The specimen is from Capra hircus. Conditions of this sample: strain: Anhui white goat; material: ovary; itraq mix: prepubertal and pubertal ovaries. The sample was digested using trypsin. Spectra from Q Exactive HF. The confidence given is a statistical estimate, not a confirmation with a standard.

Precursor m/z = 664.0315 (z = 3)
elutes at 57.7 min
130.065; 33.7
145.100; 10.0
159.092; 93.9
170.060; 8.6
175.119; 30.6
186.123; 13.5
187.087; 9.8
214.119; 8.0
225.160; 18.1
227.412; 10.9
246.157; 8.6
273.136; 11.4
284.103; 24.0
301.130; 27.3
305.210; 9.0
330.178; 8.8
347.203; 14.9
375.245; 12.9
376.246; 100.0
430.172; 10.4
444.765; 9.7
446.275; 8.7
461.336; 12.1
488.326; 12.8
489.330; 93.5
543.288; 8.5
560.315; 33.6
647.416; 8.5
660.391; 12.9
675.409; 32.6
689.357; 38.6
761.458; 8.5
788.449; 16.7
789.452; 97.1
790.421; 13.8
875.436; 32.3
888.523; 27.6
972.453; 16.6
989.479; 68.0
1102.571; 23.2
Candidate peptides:
1) (+304.21)-AIWNVINWENVTAR [99%]
Mods: an iTRAQ 8-plex tag on the N-terminus | Elemental formula: C84[13C]7H140N25[15N]O24 | Cleavages seen: 13 of 13 | Source protein: Superoxide dismutase (SOD2, A0A452E294) | Location: 203-216 | Order not fixed by the main ion series: none
Annotated peaks:
130.065; 33.7 "?"
145.100; 10.0 "?"
159.092; 93.9 "immonium W"
170.060; 8.6 "?"
175.119; 30.6 "y1"
186.123; 13.5 "internal NV-CO"
187.087; 9.8 "?"
214.119; 8.0 "internal NV"
225.160; 18.1 "?"
227.412; 10.9 "?"
246.157; 8.6 "y2"
273.136; 11.4 "internal WN-CO"
284.103; 24.0 "?"
301.130; 27.3 "internal WN"
305.210; 9.0 "intact tag"
330.178; 8.8 "y3-NH3"
347.203; 14.9 "y3"
375.245; 12.9 "?"
376.246; 100.0 "b1"
430.172; 10.4 "internal NWE"
444.765; 9.7 "?"
446.275; 8.7 "y4"
461.336; 12.1 "a2"
488.326; 12.8 "?"
489.330; 93.5 "b2"
543.288; 8.5 "y5-NH3"
560.315; 33.6 "y5"
647.416; 8.5 "a3"
660.391; 12.9 "?"
675.409; 32.6 "b3"
689.357; 38.6 "y6"
761.458; 8.5 "a4"
788.449; 16.7 "?"
789.452; 97.1 "b4"
790.421; 13.8 "?"
875.436; 32.3 "y7"
888.523; 27.6 "b5"
972.453; 16.6 "y8-NH3"
989.479; 68.0 "y8"
1102.571; 23.2 "y9"